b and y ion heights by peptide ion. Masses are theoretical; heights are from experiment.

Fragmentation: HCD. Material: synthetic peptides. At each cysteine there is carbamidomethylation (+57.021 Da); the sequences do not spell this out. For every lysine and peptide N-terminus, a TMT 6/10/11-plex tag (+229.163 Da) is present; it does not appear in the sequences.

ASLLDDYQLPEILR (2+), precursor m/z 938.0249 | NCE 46
175.1190	93	y1
288.2030	16	y2
301.2073	74	b1
388.2393	100	b2
401.2871	31	y3
501.3234	64	b3
530.3297	3	y4
614.4075	25	b4
627.3824	31	y5
729.4344	37	b5
740.4665	9	y6
844.4614	98	b6
868.5251	4	y7
1007.5247	13	b7
1031.5884	32	y8
1135.5833	9	b8
1146.6154	11	y9
1261.6423	3	y10
1374.7263	2	y11

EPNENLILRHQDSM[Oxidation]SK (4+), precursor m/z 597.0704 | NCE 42
359.2128	100	b1
376.2757	32	y1
456.2656	17	b2
463.3078	48	y2
525.2931	3	b11³⁺
539.2634	2	y7²⁺
563.6354	2	b12³⁺
570.3085	58	b3
610.3431	3	y3
617.3140	2	y8²⁺
654.8773	8	b9²⁺
673.8560	10	y9²⁺
697.3752	6	y4
699.3511	39	b4
723.4067	4	b10²⁺
730.3981	7	y10²⁺
786.9401	1	y11²⁺
787.4360	3	b11²⁺
813.3940	38	b5
844.9495	2	b12²⁺
926.4781	7	b6
1039.5621	3	b7

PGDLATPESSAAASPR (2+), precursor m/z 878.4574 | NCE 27
175.1190	3	y1
272.1717	5	y2
359.2037	3	y3
384.2444	4	b2
499.2714	100	b3
501.2780	2	y5
612.3555	12	b4
683.3926	15	b5
746.3792	12	y8
784.4402	27	b6
972.4745	24	y10
1010.5356	4	b8
1073.5222	9	y11
1144.5593	10	y12
1257.6433	44	y13
1397.7109	3	b13
1484.7430	2	b14

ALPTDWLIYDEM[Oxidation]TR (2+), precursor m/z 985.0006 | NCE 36
175.1190	13	y1
276.1666	6	y2
301.2073	100	b1
414.2914	88	b2
423.2020	2	y3
472.2131	3	y7²⁺
511.3441	2	b3
552.2446	13	y4
612.3918	4	b4
727.4188	54	b5
830.3349	3	y6
913.4981	16	b6
943.4189	3	y7
1026.5822	23	b7
1056.5031	3	y8
1139.6663	13	b8
1242.5823	8	y9
1302.7295	4	b9
1357.6093	1	y10
1417.7565	10	b10
1546.7991	2	b11
1555.7097	8	y12

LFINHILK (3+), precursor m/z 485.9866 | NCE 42
343.2543	39	b1
370.2550	1	y4²⁺
376.2757	50	y1
427.7579	6	b5²⁺
489.3598	100	y2
490.3227	53	b2
602.4438	28	y3
603.4067	42	b3
717.4497	66	b4
739.5027	2	y4
854.5086	2	b5

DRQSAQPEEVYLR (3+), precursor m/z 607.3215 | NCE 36
175.1190	56	y1
251.1528	10	b2²⁺
288.2030	5	y2
315.1821	4	b3²⁺
345.1971	10	b1
358.6981	7	b4²⁺
394.2166	12	b5²⁺
451.2664	10	y3
453.2400	19	y7²⁺
458.2459	56	b6²⁺
501.2982	4	b2
506.7723	5	b7²⁺
550.3348	23	y4
571.2936	26	b8²⁺
635.8149	89	b9²⁺
679.3774	28	y5
685.3491	59	b10²⁺
716.3889	2	b4
738.3837	15	y12²⁺
766.8807	28	b11²⁺
787.4260	11	b5
808.4199	20	y6
823.4228	11	b12²⁺
905.4727	100	y7
915.4846	18	b6
1033.5312	8	y8
1104.5684	6	y9
1141.5800	2	b8
1191.6005	4	y10
1270.6226	5	b9
1319.6591	4	y11
1369.6909	3	b10

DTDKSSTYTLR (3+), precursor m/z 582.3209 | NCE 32
175.1190	53	y1
288.2030	4	y2
345.1971	16	b1
389.2507	2	y3
446.2448	3	b2
459.7685	7	b4²⁺
503.2845	6	b5²⁺
546.8005	12	b6²⁺
552.3140	4	y4
561.2718	48	b3
592.8455	100	y8²⁺
597.3243	38	b7²⁺
650.3589	8	y9²⁺
653.3617	3	y5
678.8560	54	b8²⁺
700.8828	44	y10²⁺
729.3798	72	b9²⁺
740.3937	7	y6
785.9219	53	b10²⁺
827.4258	8	y7
1005.5617	3	b5

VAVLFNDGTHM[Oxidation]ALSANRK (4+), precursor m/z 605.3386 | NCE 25
424.9063	20	y9³⁺
477.5960	100	y11³⁺
499.3441	20	b3
568.3264	20	y8²⁺
612.4282	40	b4
636.8558	40	y9²⁺
715.8904	20	y11²⁺
830.4254	20	y13²⁺
988.5665	40	b7

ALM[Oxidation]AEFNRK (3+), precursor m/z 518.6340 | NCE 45
266.6920	6	y2²⁺
301.2073	100	b1
323.7135	7	y3²⁺
376.2757	84	y1
397.2477	42	y4²⁺
414.2914	91	b2
461.7690	7	y5²⁺
532.3768	2	y2
561.3268	17	b3
632.3639	14	b4
646.4198	2	y3
761.4065	5	b5
793.4882	6	y4
922.5308	7	y5
993.5679	8	y6
1022.5178	2	b7

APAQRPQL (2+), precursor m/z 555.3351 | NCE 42
132.1019	2	y1
260.1605	6	y2
301.2073	100	b1
357.2133	39	y3
377.2321	33	b5²⁺
398.2601	7	b2
405.2350	2	y7²⁺
425.7585	4	b6²⁺
469.2972	44	b3
489.7878	3	b7²⁺
513.3143	6	y4
597.3558	27	b4
641.3729	4	y5
712.4100	9	y6
753.4569	2	b5
809.4628	77	y7